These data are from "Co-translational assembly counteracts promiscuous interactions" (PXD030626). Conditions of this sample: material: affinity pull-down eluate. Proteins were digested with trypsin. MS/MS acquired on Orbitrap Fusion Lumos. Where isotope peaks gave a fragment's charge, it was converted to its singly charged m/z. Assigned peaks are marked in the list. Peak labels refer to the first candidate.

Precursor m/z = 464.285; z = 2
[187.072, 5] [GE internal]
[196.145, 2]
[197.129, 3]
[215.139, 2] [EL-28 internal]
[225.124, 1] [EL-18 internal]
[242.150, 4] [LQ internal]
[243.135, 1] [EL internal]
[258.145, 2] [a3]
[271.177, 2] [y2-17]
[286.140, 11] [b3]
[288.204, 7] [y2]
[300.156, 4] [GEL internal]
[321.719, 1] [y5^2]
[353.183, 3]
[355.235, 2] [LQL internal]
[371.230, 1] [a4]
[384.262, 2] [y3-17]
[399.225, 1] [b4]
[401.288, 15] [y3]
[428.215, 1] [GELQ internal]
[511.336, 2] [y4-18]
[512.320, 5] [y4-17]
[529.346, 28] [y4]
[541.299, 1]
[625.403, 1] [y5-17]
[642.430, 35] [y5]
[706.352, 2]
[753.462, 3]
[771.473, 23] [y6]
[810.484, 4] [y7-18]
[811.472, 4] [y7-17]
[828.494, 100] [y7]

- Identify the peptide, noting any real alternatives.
  * VGELQLLR (confidence 0.99)

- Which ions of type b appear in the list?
  b3 and b4.